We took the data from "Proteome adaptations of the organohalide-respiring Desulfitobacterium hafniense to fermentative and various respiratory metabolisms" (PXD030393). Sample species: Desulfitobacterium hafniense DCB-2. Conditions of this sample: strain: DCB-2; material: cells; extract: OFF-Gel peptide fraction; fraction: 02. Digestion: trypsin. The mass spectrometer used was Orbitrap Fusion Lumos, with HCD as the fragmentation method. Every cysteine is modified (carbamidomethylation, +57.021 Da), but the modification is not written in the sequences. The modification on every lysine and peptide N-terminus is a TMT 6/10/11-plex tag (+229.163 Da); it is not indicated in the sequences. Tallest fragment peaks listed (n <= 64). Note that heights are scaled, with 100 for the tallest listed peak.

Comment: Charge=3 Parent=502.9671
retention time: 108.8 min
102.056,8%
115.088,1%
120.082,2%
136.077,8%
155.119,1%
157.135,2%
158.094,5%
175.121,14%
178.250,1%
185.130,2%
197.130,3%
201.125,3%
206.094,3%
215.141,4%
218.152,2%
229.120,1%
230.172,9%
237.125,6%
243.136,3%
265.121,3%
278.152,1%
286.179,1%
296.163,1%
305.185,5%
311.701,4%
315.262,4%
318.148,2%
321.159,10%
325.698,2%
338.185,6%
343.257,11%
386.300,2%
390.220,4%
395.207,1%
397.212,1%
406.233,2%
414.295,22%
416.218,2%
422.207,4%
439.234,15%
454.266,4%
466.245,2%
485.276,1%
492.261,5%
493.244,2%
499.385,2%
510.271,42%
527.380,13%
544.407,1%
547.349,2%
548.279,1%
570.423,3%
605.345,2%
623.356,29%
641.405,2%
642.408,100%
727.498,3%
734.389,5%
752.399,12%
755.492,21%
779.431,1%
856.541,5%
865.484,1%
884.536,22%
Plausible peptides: {"LALDLEIATYR": 0.50, "LALDIEIATYR": 0.50}
Ion assignments, taking the likeliest candidate: 175.121 [y1+] | 338.185 [y2+] | 439.234 [y3+] | 510.271 [y4+] | 623.356 [y5+] | 752.399 [y6+] | 865.484 [y7+] | 343.257 [b1+] | 414.295 [b2+] | 527.380 [b3+] | 642.408 [b4+] | 755.492 [b5+] | 884.536 [b6+] | 158.094 [y1-NH3+] | 321.159 [y2-NH3+] | 422.207 [y3-NH3+] | 492.261 [y4-H2O+] | 493.244 [y4-NH3+] | 605.345 [y5-H2O+] | 734.389 [y6-H2O+] | 315.262 [a1+] | 386.300 [a2+] | 499.385 [a3+] | 727.498 [a5+] | 856.541 [a6+] | 157.135 [int. AL-CO] | 185.130 [int. AL] | 201.125 [int. LD-CO] | 215.141 [int. LE-CO] | 229.120 [int. LD] | 237.125 [int. TY-CO] | 243.136 [int. LE] | 265.121 [int. TY] | 286.179 [int. IAT] | 102.056 [immonium E] | 136.077 [immonium Y] | 230.172 [tag ion]